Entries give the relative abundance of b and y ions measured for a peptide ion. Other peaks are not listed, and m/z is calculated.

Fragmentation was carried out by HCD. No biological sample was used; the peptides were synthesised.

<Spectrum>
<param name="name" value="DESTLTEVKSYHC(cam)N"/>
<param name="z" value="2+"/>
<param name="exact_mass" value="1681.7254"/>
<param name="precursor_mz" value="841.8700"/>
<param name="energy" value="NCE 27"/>
<masses>245.077 293.091 332.109 430.150 433.157 546.241 569.253 593.214 625.795 647.288 676.319 680.246 695.828 719.835 775.843 776.331 784.357 808.341 875.399 907.409 1036.452 1090.526 1137.499 1250.583 1253.590 1351.631 1390.649 1438.663</masses>
<heights>4755 7802 1830 4633 2195 1708 1586 1586 1950 1097 3659 5000 3537 6830 6220 4267 2927 7074 1219 5000 5122 854 9999 2073 610 610 1463 366</heights>
<ion>"b_2+" "y_2+" "b_3+" "y_3+" "b_4+" "b_5+" "y_9++" "y_4+" "y_10++" "b_6+" "y_11++" "y_5+" "b_12++" "y_12++" "b_13++" "b_7+" "y_13++" "y_6+" "b_8+" "y_7+" "y_8+" "b_10+" "y_9+" "y_10+" "b_11+" "y_11+" "b_12+" "y_12+"</ion>
</Spectrum>

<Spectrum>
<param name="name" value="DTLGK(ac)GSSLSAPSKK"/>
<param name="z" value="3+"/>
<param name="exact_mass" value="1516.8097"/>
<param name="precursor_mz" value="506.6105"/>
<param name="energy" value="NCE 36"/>
<masses>147.113 217.082 230.150 275.208 362.240 365.727 459.293 481.269 530.330 566.322 594.833 614.314 617.362 651.375 730.446 817.478 904.510 961.531</masses>
<heights>1800 3401 1000 1500 1100 300 9999 900 2800 1600 2300 300 7001 1400 1700 2500 1899 7499</heights>
<ion>"y_1+" "b_2+" "y_4++" "y_2+" "y_3+" "y_7++" "y_4+" "y_10++" "y_5+" "y_11++" "y_12++" "b_6+" "y_6+" "y_13++" "y_7+" "y_8+" "y_9+" "y_10+"</ion>
</Spectrum>

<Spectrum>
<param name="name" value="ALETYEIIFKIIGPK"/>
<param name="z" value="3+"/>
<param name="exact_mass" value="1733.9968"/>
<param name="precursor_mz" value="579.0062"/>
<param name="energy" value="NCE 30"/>
<masses>147.113 185.128 244.166 301.187 314.171 401.763 414.271 458.305 514.847 527.355 579.368 655.450 660.900 711.424 775.945 802.519 832.487 915.603 1028.687 1157.729 1320.793</masses>
<heights>100 6098 500 1999 600 100 800 600 1700 700 1500 1400 3401 5200 9999 3601 600 4099 2300 1500 200</heights>
<ion>"y_1+" "b_2+" "y_2+" "y_3+" "b_3+" "y_7++" "y_4+" "y_8++" "y_9++" "y_5+" "y_10++" "y_6+" "y_11++" "y_12++" "y_13++" "y_7+" "y_14++" "y_8+" "y_9+" "y_10+" "y_11+"</ion>
</Spectrum>